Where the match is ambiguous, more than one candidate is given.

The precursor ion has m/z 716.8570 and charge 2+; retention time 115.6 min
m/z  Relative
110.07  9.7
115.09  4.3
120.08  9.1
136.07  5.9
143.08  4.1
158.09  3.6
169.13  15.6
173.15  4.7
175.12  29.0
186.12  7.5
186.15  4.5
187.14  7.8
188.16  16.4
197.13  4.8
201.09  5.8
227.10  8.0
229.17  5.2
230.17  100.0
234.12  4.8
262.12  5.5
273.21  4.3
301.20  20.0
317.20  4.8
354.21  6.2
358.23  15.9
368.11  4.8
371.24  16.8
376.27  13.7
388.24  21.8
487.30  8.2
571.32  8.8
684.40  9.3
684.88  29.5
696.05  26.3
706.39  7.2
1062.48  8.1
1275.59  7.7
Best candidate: [TMT6plex]-ASVC[Methylthio]PEAEPVR
Reliability: secure
PTMs: a TMT 6/10/11-plex tag on the N-terminus and methylthio (MMTS) blocking on C4 | Calculated monoisotopic mass: 1431.7053 Da | Error: -4.1 ppm | Explained intensity: 48% | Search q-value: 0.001 | Taxon: Rattus norvegicus | Neutral mass: 1431.699 Da | Residues the ladder does not order: C4-E6, A7-E8, P9-V10
Matched peaks: 158.09 -> y1-NH3, 175.12 -> y1, 230.17 -> cleaved tag, 273.21 -> a1, 301.20 -> b1, 354.21 -> y3-NH3, 371.24 -> y3, 388.24 -> b2, 487.30 -> b3, 571.32 -> y5, 1062.48 -> b8

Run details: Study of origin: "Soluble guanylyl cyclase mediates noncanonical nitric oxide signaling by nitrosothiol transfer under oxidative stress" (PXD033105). Organisms in this study: Mus musculus and Rattus norvegicus. Digestion enzyme: trypsin. Instrument of acquisition: Q Exactive HF.